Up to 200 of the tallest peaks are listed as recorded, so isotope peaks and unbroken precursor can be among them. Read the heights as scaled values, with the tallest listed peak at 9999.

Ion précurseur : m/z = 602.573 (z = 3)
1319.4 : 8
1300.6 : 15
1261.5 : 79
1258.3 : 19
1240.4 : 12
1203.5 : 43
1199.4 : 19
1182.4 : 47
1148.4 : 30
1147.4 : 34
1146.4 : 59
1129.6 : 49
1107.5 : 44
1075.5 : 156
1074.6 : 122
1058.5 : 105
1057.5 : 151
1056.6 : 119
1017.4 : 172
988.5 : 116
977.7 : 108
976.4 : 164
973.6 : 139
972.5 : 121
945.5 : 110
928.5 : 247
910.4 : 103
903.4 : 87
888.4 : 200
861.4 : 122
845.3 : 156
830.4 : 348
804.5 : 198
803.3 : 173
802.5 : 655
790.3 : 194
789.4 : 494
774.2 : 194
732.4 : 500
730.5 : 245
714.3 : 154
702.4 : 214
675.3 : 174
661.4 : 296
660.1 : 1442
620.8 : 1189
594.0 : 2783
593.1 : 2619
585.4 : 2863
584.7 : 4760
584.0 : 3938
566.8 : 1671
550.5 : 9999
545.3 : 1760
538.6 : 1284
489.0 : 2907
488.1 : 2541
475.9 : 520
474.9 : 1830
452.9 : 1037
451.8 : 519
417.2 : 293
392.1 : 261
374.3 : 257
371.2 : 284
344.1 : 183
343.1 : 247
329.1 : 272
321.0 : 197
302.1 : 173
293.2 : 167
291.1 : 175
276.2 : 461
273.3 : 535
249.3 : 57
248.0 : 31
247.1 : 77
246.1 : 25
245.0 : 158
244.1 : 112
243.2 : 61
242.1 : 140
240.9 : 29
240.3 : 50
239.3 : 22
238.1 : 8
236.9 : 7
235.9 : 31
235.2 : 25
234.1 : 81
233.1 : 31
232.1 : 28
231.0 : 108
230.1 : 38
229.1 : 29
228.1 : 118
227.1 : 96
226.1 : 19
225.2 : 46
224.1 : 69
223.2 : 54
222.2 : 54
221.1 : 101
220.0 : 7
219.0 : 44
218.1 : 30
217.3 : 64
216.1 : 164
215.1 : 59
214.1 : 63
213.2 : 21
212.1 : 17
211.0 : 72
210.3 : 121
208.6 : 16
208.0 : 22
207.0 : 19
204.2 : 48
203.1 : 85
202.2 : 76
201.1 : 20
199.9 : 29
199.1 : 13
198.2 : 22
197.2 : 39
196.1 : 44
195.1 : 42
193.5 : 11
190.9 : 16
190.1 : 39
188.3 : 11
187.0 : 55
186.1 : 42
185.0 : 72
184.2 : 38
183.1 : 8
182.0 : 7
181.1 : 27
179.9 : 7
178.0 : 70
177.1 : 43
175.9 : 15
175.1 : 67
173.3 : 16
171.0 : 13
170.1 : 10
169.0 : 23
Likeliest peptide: ARDD[+57.0215]ADEDEEDPDTR, very low, 25%; ARDDAD[+57.0215]EDEEDPDTR, very low, 20%; ARDDADE[+57.0215]DEEDPDTR, very low, 20%; ARD[+57.0215]DADEDEEDPDTR, very low, 5%; something else, very low, 30%
Observed mass: 1804.697 Da
Explained peaks for the first candidate: 276.2 y2 | 488.1 y4 | 489.0 y8++ | 343.1 b3 | 830.4 b7 | 660.1 b11++ | 374.3 y3-NH3 | 585.4 y5-H2O | 928.5 b8-NH3 | 593.1 b10-H2O++

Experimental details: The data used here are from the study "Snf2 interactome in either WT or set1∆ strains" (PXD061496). Sample origin: Saccharomyces cerevisiae. Digestion protease: trypsin. Spectra were acquired on Orbitrap Fusion. The fragment scans are low resolution (about ±0.5 m/z).